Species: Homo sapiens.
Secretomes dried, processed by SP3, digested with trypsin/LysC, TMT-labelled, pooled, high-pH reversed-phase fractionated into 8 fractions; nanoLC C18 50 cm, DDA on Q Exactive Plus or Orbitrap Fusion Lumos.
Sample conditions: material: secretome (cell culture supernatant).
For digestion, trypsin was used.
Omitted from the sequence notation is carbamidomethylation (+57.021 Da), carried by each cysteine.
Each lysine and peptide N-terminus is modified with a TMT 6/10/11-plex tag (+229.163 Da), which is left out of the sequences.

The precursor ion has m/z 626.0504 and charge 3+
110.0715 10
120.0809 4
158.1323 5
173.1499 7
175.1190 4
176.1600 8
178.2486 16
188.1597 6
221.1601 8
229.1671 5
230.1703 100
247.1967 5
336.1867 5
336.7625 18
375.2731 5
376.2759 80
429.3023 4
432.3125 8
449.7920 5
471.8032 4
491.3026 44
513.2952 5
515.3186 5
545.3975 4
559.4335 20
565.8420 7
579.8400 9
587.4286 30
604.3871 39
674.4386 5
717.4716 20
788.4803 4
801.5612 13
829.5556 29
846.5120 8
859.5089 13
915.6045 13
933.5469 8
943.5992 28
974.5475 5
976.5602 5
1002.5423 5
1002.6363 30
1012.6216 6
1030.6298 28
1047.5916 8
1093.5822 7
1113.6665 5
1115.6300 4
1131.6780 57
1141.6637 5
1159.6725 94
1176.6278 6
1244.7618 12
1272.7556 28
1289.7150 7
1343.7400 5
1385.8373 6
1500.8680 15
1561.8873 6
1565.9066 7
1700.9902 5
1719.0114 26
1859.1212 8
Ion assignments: whole tag (230.17), y1 (376.28), y2 (491.30), a1 (559.43), b1 (587.43), y3 (604.39), y4 (717.47), a3 (801.56), b3 (829.56), y5 (846.51), a4 (915.60), y6 (933.55), b4 (943.60), a5 (1002.64), b5-H2O (1012.62), b5 (1030.63), y7 (1047.59), a6 (1131.68), b6-H2O (1141.66), b6 (1159.67), y8 (1176.63), a7 (1244.76), b7 (1272.76), y9 (1289.72), b8 (1385.84), b9 (1500.87)
Potential peptides:
* KIENSELLDK 99%
Modified residues: only the fixed ones
Formula: C75[13C]12H149N16[15N]3O25
Share of listed intensity explained: 73%
Cleavages seen: 9 of 9
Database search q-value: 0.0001
Source protein: Zinc finger CCCH-type antiviral protein 1 (ZC3HAV1, Q7Z2W4)
Position in protein: 761-770
Organism: Homo sapiens